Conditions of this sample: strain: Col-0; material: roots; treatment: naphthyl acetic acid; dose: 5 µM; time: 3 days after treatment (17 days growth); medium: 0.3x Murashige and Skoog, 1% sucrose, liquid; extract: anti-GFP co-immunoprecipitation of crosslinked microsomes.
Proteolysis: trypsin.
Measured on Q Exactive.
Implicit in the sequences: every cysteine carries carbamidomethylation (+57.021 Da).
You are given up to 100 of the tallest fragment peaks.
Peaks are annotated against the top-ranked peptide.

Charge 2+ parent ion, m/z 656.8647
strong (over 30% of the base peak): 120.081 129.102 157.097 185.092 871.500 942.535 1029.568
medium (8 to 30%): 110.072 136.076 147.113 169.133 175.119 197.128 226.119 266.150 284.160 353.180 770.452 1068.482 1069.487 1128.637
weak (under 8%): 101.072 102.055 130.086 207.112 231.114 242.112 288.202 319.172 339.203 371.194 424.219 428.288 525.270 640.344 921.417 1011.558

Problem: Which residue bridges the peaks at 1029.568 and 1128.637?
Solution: A difference of 99.069 is observed; it matches valine (V), residue mass 99.068.

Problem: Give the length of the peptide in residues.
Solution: 13 residues in total.

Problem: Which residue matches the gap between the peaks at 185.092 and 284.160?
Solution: Gap of 99.068 observed, consistent with residue mass 99.068 for valine (V).

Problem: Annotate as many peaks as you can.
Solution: Q immonium (101.072); a2+ (157.097); internal-PV-CO (169.133); y1+ (175.119); b2+ (185.092); internal-PV (197.128); internal-PQ (226.119); b3-H2O+ (266.150); b3+ (284.160); y3+ (319.172); internal-LPQ (339.203); b4-H2O+ (353.180); b4+ (371.194); b5-H2O+ (424.219); b6-H2O+ (525.270); y6-NH3+ (640.344); y7+ (770.452); y8+ (871.500); y9+ (942.535); y10-H2O+ (1011.558); y10+ (1029.568); y11+ (1128.637)

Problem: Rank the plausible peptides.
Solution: SPVSATLPQIGSR (confident, 99%)